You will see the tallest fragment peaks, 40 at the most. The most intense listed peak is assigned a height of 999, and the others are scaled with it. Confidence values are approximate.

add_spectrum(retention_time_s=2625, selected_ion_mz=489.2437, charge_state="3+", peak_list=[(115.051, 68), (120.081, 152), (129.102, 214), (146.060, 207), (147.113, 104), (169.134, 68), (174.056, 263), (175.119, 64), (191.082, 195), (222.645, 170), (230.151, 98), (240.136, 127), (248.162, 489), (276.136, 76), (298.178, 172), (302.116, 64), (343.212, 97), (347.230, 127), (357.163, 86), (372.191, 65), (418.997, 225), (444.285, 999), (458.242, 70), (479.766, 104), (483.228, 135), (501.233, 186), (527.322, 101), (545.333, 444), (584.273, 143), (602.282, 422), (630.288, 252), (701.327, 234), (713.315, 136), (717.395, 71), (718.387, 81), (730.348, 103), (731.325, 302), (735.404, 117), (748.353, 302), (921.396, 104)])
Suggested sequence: GGEKETEW(+3.99)TPVTK
Confidence in the match: very likely, 90%
Mods: oxidation to kynurenine on W8; Formula: C63H100N16O24; Error: -0.3 ppm; Share of listed intensity explained: 65%; Cleavages seen: 10 of 12; Protein: Small ribosomal subunit protein uS5 (rps-2, P51403); Measured neutral mass: 1464.709 Da
Peak assignments:
| m/z | ion |
|---|---|
| 115.051 | b2+ |
| 129.102 | y1-H2O+ |
| 147.113 | y1+ |
| 222.645 | y4++ |
| 230.151 | y2-H2O+ |
| 248.162 | y2+ |
| 298.178 | int. TPV |
| 347.230 | y3+ |
| 357.163 | b7-H2O++ |
| 372.191 | b4+ |
| 444.285 | y4+ |
| 483.228 | b5-H2O+ |
| 501.233 | b5+ |
| 527.322 | y5-H2O+ |
| 545.333 | y5+ |
| 584.273 | b6-H2O+ |
| 602.282 | b6+ |
| 713.315 | b7-H2O+ |
| 717.395 | y6-H2O+ |
| 718.387 | y6-NH3+ |
| 731.325 | b7+ |
| 735.404 | y6+ |
| 921.396 | b8+ |

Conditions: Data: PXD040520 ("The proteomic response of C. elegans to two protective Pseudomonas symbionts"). Sampled organism(s): Caenorhabditis elegans. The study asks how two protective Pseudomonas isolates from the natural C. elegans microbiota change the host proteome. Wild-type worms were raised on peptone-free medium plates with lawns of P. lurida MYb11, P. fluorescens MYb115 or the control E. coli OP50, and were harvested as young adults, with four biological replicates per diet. Conditions of this sample: material: whole body; genotype: wild type; treatment: Escherichia coli OP50 (control); time: 12 h post L4 (young adult); medium: peptone-free medium plates. The protease used was trypsin. Instrument used: Orbitrap Fusion Lumos. Fragmentation used: HCD.